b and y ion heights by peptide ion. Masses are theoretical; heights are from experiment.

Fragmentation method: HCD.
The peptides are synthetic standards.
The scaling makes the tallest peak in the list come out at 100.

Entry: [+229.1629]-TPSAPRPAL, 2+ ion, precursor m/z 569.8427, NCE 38
132.102|3.0 y(1)+
203.139|4.0 y(2)+
300.192|44.0 y(3)+
331.218|100.0 b(1)+
404.737|4.0 y(8)++
420.250|72.0 b(6)++
468.777|3.0 b(7)++
504.295|13.0 b(8)++
515.303|12.0 b(3)+
553.346|13.0 y(5)+
586.340|54.0 b(4)+
624.383|6.0 y(6)+
683.393|2.0 b(5)+
711.415|7.0 y(7)+
808.468|95.0 y(8)+
839.494|1.0 b(6)+

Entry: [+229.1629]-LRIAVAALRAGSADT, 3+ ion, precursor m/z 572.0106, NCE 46
120.066|58.1 y(1)+
235.092|21.5 y(2)+
250.181|89.3 b(2)++
306.723|9.7 b(3)++
342.242|21.5 b(4)++
343.254|32.3 b(1)+
391.776|12.9 b(5)++
427.295|40.9 b(6)++
462.813|100.0 b(7)++
499.355|9.7 b(2)+
519.355|36.5 b(8)++
597.406|5.4 b(9)++
632.924|1.1 b(10)++
661.435|4.3 b(11)++
677.321|3.2 y(7)+
704.951|4.3 b(12)++
740.470|2.1 b(13)++
782.545|5.4 b(5)+
790.405|4.3 y(8)+
853.582|9.7 b(6)+
861.442|9.7 y(9)+
924.619|17.2 b(7)+
932.480|20.4 y(10)+
1031.548|5.4 y(11)+
1037.703|4.3 b(8)+
1102.585|6.5 y(12)+
1215.669|4.3 y(13)+

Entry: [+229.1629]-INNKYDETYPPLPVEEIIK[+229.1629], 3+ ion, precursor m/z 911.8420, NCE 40
343.254|9.0 b(1)+
376.276|100.0 y(1)+
489.360|69.0 y(2)+
602.444|29.0 y(3)+
682.424|23.0 y(10)++
699.435|14.0 b(4)+
731.486|22.0 y(4)+
860.529|27.0 y(5)+
862.498|11.0 b(5)+
959.597|11.0 y(6)+
977.525|24.0 b(6)+
1056.650|55.0 y(7)+
1106.568|26.0 b(7)+
1179.625|11.0 b(18)++
1207.616|23.0 b(8)+
1266.787|8.0 y(9)+
1363.840|8.0 y(10)+
1370.679|8.0 b(9)+

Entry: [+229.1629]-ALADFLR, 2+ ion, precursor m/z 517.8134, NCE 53
175.119|100.0 y(1)+
288.203|9.0 y(2)+
301.207|66.0 b(1)+
414.291|40.0 b(2)+
435.271|30.0 y(3)+
485.328|21.0 b(3)+
550.298|1.0 y(4)+
600.355|59.0 b(4)+
621.336|1.0 y(5)+

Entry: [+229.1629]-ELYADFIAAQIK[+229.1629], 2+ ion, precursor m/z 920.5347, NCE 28
359.213|53.0 b(1)+
376.276|79.0 y(1)+
472.297|51.0 b(2)+
489.360|39.0 y(2)+
617.418|36.0 y(3)+
635.360|44.0 b(3)+
688.456|47.0 y(4)+
706.397|36.0 b(4)+
759.493|58.0 y(5)+
821.424|100.0 b(5)+
872.577|26.0 y(6)+
968.493|40.0 b(6)+
1019.645|65.0 y(7)+
1081.577|42.0 b(7)+
1134.672|21.0 y(8)+
1152.614|29.0 b(8)+
1205.709|26.0 y(9)+
1223.651|16.0 b(9)+
1351.710|17.0 b(10)+
1368.772|25.0 y(10)+
1464.794|15.0 b(11)+
1481.857|10.0 y(11)+

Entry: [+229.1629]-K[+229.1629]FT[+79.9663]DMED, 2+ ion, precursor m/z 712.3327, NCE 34
263.087|7.0 y(2)+
515.772|100.0 b(4)++
581.293|31.0 b(5)++
587.428|15.0 b(1)+
645.814|48.0 b(6)++

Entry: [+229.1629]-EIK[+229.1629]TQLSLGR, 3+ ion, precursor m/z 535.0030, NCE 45
175.119|84.0 y(1)+
232.140|20.0 y(2)+
345.224|14.0 y(3)+
359.213|83.0 b(1)+
415.281|38.0 b(3)++
432.257|29.0 y(4)+
465.805|31.0 b(4)++
472.297|29.0 b(2)+
529.834|100.0 b(5)++
545.341|25.0 y(5)+
566.356|9.0 y(8)++
586.376|32.0 b(6)++
622.898|23.0 y(9)++
629.892|29.0 b(7)++
673.399|23.0 y(6)+
686.434|4.0 b(8)++
714.945|15.0 b(9)++
774.447|39.0 y(7)+
1058.661|4.0 b(5)+
1131.705|5.0 y(8)+

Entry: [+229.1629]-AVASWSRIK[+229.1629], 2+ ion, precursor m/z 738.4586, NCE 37
301.207|76.0 b(1)+
376.276|100.0 y(1)+
400.276|55.0 b(2)+
471.313|24.0 b(3)+
489.360|18.0 y(2)+
494.282|16.0 b(7)++
558.345|17.0 b(4)+
645.461|3.0 y(3)+
732.493|9.0 y(4)+
744.424|6.0 b(5)+
831.456|6.0 b(6)+
918.572|5.0 y(5)+
987.557|6.0 b(7)+
1005.604|12.0 y(6)+
1076.641|25.0 y(7)+
1175.710|22.0 y(8)+

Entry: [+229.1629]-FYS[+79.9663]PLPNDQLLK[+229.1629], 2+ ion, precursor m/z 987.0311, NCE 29
376.276|53.0 y(1)+
377.239|34.0 b(1)+
489.360|22.0 y(2)+
528.816|7.0 y(7)++
540.302|27.0 b(2)+
602.444|9.0 y(3)+
730.502|53.0 y(4)+
845.529|6.0 y(5)+
917.437|39.0 b(5)+
959.572|4.0 y(6)+
1056.625|89.0 y(7)+
1169.709|3.0 y(8)+
1266.762|100.0 y(9)+
1597.786|5.0 b(11)+